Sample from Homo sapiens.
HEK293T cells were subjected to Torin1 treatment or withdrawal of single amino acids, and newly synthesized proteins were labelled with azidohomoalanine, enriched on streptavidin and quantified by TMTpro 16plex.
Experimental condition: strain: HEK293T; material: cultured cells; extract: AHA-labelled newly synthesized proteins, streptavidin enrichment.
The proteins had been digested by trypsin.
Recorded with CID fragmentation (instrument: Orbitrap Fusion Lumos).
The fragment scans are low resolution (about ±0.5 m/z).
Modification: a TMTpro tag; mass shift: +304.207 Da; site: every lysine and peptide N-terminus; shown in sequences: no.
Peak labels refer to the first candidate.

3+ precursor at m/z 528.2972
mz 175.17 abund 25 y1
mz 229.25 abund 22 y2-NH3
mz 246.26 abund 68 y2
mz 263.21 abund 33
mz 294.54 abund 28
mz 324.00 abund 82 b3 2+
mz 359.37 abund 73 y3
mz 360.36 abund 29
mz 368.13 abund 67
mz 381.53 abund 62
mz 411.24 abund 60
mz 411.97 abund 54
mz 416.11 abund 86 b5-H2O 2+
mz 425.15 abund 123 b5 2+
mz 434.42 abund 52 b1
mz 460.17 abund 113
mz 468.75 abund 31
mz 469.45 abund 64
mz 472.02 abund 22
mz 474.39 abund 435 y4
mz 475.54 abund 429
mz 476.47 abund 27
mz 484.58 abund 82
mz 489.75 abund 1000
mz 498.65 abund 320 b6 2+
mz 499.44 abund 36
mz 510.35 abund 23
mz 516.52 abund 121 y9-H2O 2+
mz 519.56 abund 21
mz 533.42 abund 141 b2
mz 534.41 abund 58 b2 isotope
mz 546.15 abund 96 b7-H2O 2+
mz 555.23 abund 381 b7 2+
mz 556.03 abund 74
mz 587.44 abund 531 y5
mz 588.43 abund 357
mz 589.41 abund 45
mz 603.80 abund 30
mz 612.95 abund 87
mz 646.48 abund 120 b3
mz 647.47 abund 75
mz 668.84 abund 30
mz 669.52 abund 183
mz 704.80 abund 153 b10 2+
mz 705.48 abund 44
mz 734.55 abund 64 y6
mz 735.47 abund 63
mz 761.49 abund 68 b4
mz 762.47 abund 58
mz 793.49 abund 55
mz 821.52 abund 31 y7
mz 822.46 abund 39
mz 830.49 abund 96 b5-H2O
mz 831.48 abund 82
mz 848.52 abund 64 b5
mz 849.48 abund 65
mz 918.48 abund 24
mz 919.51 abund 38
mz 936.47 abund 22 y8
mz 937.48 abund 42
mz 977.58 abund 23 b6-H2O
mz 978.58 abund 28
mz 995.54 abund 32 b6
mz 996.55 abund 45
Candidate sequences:
  EVLDSFLDLAR at M+1 (probable, 90%)
  WRSSSSHK (unlikely, 5%)
Matched intensity: 47%
Precursor neutral mass: 1581.870 Da (M+1 peak)
Order taken from the database: none